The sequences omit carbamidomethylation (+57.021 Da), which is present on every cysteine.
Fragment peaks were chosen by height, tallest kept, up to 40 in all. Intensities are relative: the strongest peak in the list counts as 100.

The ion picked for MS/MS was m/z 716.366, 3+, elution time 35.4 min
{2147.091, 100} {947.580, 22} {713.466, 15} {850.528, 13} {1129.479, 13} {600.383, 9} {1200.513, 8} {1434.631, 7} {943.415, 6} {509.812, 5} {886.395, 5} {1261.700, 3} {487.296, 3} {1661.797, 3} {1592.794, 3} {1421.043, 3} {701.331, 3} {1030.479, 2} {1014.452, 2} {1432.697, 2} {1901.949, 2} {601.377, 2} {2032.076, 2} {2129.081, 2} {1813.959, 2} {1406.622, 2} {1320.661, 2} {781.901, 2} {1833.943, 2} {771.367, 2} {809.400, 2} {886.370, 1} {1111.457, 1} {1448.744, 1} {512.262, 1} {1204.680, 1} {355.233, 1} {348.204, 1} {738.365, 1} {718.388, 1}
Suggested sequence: DAERLDADGADAPHLIQLAR - 99%
Monoisotopic mass: 2146.0767 Da | Intensity explained: 87% | Bonds covered: 13 of 19 | Taxon: Caulobacter vibrioides | Measured neutral mass: 2146.076 Da | Order not shown by the fragments: A2-L5, D6-A7, Q17-L18, A19-R20
Annotated peaks: 2147.091 parent; 947.580 y8; 713.466 y6; 850.528 y7; 1129.479 b11; 600.383 y5; 1200.513 b12; 1434.631 b14; 943.415 b9; 509.812 y9²⁺; 886.395 b8; 1261.700 y12; 487.296 y4; 1014.452 b10; 1901.949 b18; 2032.076 y19; 1813.959 y17-H2O; 781.901 y15²⁺; 771.367 b7; 1111.457 b11-H2O; 1204.680 y11; 355.233 internal-LIQ; 348.204 internal-PHL

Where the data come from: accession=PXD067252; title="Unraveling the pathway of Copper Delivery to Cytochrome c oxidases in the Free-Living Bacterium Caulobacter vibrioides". Taxon: Caulobacter vibrioides NA1000. Sample conditions: strain: NA1000; material: whole cells. Protease used: trypsin. The mass spectrometer used for acquisition was timsTOF Pro.